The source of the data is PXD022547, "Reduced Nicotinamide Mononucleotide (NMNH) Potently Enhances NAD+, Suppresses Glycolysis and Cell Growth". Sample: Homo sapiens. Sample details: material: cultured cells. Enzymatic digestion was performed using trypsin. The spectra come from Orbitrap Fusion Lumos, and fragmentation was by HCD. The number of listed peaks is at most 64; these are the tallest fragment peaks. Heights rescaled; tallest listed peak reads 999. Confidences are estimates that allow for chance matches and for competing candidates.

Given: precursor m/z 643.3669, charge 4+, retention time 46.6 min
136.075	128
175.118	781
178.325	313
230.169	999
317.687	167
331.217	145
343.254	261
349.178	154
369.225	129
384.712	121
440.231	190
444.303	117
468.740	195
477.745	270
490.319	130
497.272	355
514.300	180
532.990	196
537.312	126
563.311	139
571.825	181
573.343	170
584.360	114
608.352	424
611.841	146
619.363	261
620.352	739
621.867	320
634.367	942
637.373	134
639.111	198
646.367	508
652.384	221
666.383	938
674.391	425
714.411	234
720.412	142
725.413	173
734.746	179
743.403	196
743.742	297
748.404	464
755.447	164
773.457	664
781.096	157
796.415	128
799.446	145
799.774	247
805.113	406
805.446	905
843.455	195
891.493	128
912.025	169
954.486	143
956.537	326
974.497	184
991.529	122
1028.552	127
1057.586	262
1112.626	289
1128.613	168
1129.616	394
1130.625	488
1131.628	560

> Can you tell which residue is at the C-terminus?
R, that is, arginine.

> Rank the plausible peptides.
(tmt)-LFEEPEK(tmt)PPPTGRPPAPPR, near certain, 99%

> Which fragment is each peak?
175.118 is y1 | 230.169 is tag ion | 317.687 is y6++ | 343.254 is b1 | 369.225 is y3 | 490.319 is b2 | 532.990 is y13+++ | 537.312 is y5 | 563.311 is y11-NH3++ | 571.825 is y11++ | 584.360 is int. PEK(tmt) | 608.352 is y15+++ | 611.841 is y12-NH3++ | 619.363 is b3 | 620.352 is y12++ | 634.367 is y6 | 639.111 is prec-NH3++++ | 646.367 is b13+++ | 666.383 is b7++ | 720.412 is a4 | 734.746 is b16+++ | 743.403 is y18+++ | 743.742 is y18+++ isotope | 748.404 is b4 | 799.446 is b18+++ | 799.774 is b18+++ isotope | 912.025 is y15++ | 974.497 is b6 | 1028.552 is y10-NH3 | 1057.586 is b15-NH3++
Probably mixed in: (tmt)-TLETVPLER, charge 2, m/z 643.88; its peaks: 444.303 is b2 | 514.300 is y4 | 573.343 is b3 | 674.391 is b4 | 714.411 is y6 | 773.457 is b5 | 843.455 is y7 | 956.537 is y8